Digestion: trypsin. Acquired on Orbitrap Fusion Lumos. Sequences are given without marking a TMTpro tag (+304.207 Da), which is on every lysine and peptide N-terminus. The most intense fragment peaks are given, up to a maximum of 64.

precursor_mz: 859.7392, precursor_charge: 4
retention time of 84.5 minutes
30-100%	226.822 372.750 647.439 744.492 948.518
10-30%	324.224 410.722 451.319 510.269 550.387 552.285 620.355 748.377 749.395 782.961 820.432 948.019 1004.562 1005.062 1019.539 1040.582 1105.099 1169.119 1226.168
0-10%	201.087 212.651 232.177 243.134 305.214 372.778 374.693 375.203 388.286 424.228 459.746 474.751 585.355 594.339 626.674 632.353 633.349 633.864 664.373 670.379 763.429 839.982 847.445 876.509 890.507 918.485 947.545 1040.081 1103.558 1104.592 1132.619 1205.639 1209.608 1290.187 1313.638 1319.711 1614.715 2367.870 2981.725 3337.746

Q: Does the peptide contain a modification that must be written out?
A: Negative.

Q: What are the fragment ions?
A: 451.319 is y1 +K; 550.387 is y2 +V; 647.439 is y3 +P; 324.224 is y3(2+); 744.492 is y4 +P; 372.750 is y4(2+); 620.355 is b3 +SLD; 749.395 is b4 +E; 820.432 is b5 +A; 1019.539 is b7 +QA; 1132.619 is b8 +I; 782.961 is b9(2+) +K; 839.982 is b10(2+) +N; 890.507 is b11(2+) +T; 948.019 is b12(2+) +D; 1004.562 is b13(2+) +I; 1040.081 is b14(2+) +A; 1104.592 is b15(2+) +E; 1169.119 is b16(2+) +E; 1290.187 is b18(2+) +LE; 201.087 is internal-EA; 243.134 is internal-EL; 763.429 is internal-KNTD; 305.214 is tag ion; 948.518 is b12(2+) M+1; 1005.062 is b13(2+) M+1; 1105.099 is b15(2+) M+1

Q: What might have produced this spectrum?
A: SLDEAQAIKNTDIAEELELPPVK [high]

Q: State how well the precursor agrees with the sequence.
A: The calculated value is m/z 859.7405, and the resulting error is -1.5 ppm.

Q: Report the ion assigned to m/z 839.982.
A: m/z 839.982: b10(2+), the first 10 residues (SLDEAQAIKN), charge 2+.

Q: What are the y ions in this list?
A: y1, y2, y3 and y4.